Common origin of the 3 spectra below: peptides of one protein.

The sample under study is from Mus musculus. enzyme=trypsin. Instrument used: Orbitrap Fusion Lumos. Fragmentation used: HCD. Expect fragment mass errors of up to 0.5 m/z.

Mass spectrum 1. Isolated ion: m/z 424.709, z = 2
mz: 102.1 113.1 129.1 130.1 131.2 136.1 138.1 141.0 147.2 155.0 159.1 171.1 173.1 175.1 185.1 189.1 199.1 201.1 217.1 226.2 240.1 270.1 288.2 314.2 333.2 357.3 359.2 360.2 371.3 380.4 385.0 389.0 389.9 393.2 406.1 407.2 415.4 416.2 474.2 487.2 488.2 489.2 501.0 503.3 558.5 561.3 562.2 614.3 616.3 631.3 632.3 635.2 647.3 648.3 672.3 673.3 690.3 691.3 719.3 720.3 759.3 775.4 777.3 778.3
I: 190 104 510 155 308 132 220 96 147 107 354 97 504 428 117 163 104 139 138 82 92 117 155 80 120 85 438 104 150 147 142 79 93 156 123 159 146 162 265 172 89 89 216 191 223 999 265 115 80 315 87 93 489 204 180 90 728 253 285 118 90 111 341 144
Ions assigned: 131.2 is a2 | 141.0 is b2-H2O | 159.1 is b2 | 175.1 is y1 | 270.1 is y2-H2O or b3-H2O | 288.2 is y2 or b3 | 359.2 is y3 | 360.2 is y3 iso1 | 389.0 is y7++ | 474.2 is y4 | 561.3 is y5 | 562.2 is y5 iso1 | 672.3 is y6-H2O | 690.3 is y6 | 691.3 is y6 iso1 | 759.3 is y7-H2O | 777.3 is y7 | 778.3 is y7 iso1
Hits:
1. ASESDALR	99%

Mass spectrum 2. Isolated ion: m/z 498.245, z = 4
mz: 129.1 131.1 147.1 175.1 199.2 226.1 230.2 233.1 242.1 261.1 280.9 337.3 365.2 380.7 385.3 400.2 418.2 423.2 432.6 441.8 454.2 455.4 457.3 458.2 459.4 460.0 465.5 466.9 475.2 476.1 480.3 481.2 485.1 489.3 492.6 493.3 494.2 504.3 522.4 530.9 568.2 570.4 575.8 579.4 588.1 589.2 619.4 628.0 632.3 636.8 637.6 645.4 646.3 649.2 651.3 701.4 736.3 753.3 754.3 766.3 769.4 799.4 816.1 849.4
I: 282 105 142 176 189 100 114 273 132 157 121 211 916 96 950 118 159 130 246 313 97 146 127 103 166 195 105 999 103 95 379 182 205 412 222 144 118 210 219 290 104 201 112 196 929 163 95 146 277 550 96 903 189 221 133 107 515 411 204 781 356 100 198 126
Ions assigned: 175.1 is y1 | 459.4 is y3 | 466.9 is y7++ | 475.2 is b5 | 530.9 is y8++ | 570.4 is b6-H2O or y4-H2O | 645.4 is y10++ | 701.4 is b7 | 766.3 is b14++ | 816.1 is y13++
Hits:
1. GSSKDLLDNQSQEEQRR	99%

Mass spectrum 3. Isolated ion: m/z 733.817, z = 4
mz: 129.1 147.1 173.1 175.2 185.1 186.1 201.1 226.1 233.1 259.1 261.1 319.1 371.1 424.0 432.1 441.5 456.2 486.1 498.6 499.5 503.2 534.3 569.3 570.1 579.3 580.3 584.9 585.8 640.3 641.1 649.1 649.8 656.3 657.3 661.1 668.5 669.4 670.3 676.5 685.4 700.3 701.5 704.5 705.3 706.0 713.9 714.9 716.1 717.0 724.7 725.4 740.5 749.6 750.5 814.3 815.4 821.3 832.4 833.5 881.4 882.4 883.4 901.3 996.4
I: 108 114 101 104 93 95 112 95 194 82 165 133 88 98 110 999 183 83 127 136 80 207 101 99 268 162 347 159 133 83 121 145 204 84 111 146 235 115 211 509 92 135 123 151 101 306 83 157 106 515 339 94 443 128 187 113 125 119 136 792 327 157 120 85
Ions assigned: 175.2 is y1 | 233.1 is a2 | 261.1 is b2 | 319.1 is y3 | 371.1 is b3-H2O | 441.5 is y8++ | 456.2 is y4 | 486.1 is b4-H2O | 534.3 is y10++ | 569.3 is y5 | 584.9 is y11++ | 656.3 is y6 | 657.3 is y6 iso1 | 685.4 is b6-H2O | 713.9 is y13++ | 749.6 is y14++ | 814.3 is b7-H2O | 815.4 is b7-H2O iso1 | 832.4 is b7 | 881.4 is y8 | 882.4 is y8 iso1 | 901.3 is b8-H2O or b25+++ | 996.4 is y9
Hits:
1. EMQDKAESESDGQAEETADPQSLHSGR	99%

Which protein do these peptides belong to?
Eukaryotic translation initiation factor 4 gamma 3 (Eif4g3, Q80XI3).